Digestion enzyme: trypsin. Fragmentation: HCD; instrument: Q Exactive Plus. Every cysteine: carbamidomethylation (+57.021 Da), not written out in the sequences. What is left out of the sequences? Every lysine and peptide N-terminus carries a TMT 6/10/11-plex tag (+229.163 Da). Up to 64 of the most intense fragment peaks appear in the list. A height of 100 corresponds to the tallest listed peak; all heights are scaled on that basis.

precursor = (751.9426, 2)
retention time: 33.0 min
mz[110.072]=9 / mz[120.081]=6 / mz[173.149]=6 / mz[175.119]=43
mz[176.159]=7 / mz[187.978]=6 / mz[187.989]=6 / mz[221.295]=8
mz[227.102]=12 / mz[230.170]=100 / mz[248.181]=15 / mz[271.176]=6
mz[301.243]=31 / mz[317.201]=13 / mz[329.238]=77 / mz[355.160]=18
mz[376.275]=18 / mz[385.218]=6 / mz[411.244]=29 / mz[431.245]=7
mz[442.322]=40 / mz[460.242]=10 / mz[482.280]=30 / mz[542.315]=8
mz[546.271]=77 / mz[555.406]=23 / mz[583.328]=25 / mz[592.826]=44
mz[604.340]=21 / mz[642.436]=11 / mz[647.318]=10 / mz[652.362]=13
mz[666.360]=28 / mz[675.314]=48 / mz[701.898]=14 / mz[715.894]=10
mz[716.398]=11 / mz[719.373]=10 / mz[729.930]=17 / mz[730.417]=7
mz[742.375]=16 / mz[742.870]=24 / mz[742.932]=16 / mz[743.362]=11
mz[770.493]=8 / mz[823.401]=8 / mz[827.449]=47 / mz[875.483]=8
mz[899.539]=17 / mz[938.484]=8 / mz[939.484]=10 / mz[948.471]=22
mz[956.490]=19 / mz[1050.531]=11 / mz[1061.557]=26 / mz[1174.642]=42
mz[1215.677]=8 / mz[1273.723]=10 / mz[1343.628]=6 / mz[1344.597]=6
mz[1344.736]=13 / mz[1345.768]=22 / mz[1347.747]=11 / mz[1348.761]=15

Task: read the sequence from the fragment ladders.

In neutral form, the 2+ precursor at m/z 751.9426 has a mass of 1501.871 Da.

y series, C-terminal residue first, counted from water plus a proton (19.018):
y1 175.119: +156.101 = R
y? 604.340: +429.221 = a gap (residues unknown)
y? 948.471: +344.131 = a gap (residues unknown)
y? 1061.557: +113.086 = L/I
y? 1174.642: +113.085 = L/I
MH+ - last y ion: 328.24 = V with the terminal +229.16

b ions in order from the N-terminus, measured from a proton (1.007):
b1 329.238: +328.231 = V with the terminal +229.16
b2 442.322: +113.084 = L/I
b3 555.406: +113.084 = L/I
b4 642.436: +87.030 = S
b5 770.493: +128.057 = Q
b6 899.539: +129.046 = E
b? 1215.677: +316.138 = possibly C(+57.02) + R (order not shown)
Taking water and the last b ion from MH+ leaves 269.19 = possibly L/I + R (order not shown)

The complement of y 175.119 lies 113.09 from b 1215.677: L/I

What the steps support is VLLSQE<316.138>LR; they leave the rest open. Each L may be isoleucine.

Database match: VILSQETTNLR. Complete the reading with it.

TTN weighs 316.138, for the gap of 316.138.
The whole peptide comes to 1501.867 Da, against 1501.871 measured.

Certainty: 99%
Interpreted peaks: 175.119 y1, 230.170 cleaved tag, 271.176 y2-NH3, 301.243 a1, 329.238 b1, 385.218 y3-NH3, 442.322 b2, 555.406 b3, 604.340 y5, 642.436 b4, 742.932 prec-H2O++, 770.493 b5, 899.539 b6, 948.471 y8, 1061.557 y9, 1174.642 y10, 1215.677 b9